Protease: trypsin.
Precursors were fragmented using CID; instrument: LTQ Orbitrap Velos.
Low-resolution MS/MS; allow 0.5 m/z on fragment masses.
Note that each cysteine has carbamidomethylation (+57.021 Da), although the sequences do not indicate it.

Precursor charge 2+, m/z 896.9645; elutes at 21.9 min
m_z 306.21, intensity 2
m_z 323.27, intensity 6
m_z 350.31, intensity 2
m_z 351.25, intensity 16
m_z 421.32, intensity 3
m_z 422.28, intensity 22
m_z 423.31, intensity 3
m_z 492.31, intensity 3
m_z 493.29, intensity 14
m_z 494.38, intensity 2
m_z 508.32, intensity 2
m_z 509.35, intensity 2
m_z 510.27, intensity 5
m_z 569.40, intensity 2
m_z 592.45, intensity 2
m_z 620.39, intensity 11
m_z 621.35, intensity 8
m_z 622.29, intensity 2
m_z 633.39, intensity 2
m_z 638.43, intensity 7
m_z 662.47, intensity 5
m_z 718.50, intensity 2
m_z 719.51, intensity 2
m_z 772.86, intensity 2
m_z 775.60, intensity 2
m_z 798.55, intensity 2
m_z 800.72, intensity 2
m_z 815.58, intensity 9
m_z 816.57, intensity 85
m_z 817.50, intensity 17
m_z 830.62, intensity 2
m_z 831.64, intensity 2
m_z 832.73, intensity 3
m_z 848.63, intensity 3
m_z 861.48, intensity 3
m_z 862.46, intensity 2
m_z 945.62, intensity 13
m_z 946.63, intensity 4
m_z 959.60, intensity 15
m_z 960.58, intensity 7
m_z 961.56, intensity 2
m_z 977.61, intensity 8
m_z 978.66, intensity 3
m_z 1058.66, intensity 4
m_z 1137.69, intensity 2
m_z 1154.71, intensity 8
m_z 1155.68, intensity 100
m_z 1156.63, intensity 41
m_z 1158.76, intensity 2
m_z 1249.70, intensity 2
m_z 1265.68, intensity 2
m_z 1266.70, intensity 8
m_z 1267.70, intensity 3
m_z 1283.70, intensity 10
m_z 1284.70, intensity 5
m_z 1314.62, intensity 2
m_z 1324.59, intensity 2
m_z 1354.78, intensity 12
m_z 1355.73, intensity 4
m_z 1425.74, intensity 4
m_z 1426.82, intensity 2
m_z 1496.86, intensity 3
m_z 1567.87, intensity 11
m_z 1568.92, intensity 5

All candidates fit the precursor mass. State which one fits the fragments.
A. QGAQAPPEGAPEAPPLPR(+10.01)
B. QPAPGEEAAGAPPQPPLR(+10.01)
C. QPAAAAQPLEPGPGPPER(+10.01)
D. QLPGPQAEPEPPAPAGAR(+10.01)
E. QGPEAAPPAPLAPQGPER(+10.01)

Answer: C (QPAAAAQPLEPGPGPPER(+10.01)).

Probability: 0.99
Peak identities: 350.31 -> b4-H2O | 351.25 -> b4-NH3 | 421.32 -> b5-H2O | 422.28 -> b5-NH3 | 423.31 -> b5-NH3 iso1 | 492.31 -> b6-H2O | 493.29 -> b6-NH3 | 494.38 -> b6-NH3 iso1 | 508.32 -> y4 | 510.27 -> b6 | 620.39 -> b7-H2O | 638.43 -> b7 | 662.47 -> y6 | 718.50 -> b8-NH3 | 719.51 -> y7 | 798.55 -> y8-H2O | 816.57 -> y8 | 817.50 -> y8 iso1 | 830.62 -> b9-H2O | 831.64 -> b9-NH3 | 848.63 -> b9 | 945.62 -> y9 | 946.63 -> y9 iso1 | 959.60 -> b10-H2O | 977.61 -> b10 | 978.66 -> b10 iso1 | 1058.66 -> y10 | 1137.69 -> y11-H2O | 1155.68 -> y11 | 1156.63 -> y11 iso1 | 1265.68 -> y12-H2O | 1266.70 -> y12-NH3 | 1283.70 -> y12 | 1284.70 -> y12 iso1 | 1354.78 -> y13 | 1355.73 -> y13 iso1 | 1425.74 -> y14 | 1426.82 -> y14 iso1 | 1496.86 -> y15 | 1567.87 -> y16 | 1568.92 -> y16 iso1